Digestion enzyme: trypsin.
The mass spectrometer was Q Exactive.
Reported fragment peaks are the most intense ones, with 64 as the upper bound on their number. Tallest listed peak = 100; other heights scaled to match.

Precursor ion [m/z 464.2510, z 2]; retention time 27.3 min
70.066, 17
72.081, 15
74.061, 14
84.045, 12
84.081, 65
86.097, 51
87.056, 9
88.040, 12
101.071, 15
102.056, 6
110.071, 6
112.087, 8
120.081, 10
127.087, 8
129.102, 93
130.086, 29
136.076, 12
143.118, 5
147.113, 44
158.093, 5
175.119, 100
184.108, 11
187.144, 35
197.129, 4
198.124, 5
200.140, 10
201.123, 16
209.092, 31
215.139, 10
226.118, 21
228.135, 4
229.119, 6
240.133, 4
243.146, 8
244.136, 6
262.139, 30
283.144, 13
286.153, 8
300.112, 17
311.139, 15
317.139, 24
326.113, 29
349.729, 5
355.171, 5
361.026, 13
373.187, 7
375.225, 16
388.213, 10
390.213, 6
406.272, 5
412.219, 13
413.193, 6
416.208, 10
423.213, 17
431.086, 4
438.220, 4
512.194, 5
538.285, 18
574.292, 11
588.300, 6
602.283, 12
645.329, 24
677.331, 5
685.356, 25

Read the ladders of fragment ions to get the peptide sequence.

The precursor appears at m/z 464.2510 with charge 2+; its neutral mass is 926.487 Da.

y ions in order from the C-terminus, measured from water plus a proton (19.018):
y1 147.113: +128.095 = K
y2 262.139: +115.026 = D
y3 375.225: +113.086 = L/I
y4 538.285: +163.060 = Y
y5 685.356: +147.071 = F
Mass difference, last y ion to MH+: 242.14 = a mass that would fit E + L/I, or K + N

Here is the b series, read from the N-terminus and starting from a proton (1.007):
b2 243.146: +242.139 = a mass that would fit E + L/I, or K + N
b3 390.213: +147.067 = F

So far the sequence reads <gap 242.139>FYLDK, with masses in place of the unread parts. L stands for leucine or isoleucine, which have the same mass.

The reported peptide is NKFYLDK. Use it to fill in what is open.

Gap 242.139 -> NK (242.138)
Peptide mass: 926.486 Da (calculated).

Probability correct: 99%
Peaks accounted for:
- y1, 147.113
- y2, 262.139
- y3, 375.225
- y4, 538.285
- y5, 685.356
- b2, 243.146
- b3, 390.213
- y1-H2O, 129.102
- y1-NH3, 130.086
- b2-NH3, 226.118
- b3-NH3, 373.187
- a1, 87.056
- K-NH3 immonium, 84.081
- L/I immonium, 86.097
- D immonium, 88.040
- F immonium, 120.081
- Y immonium, 136.076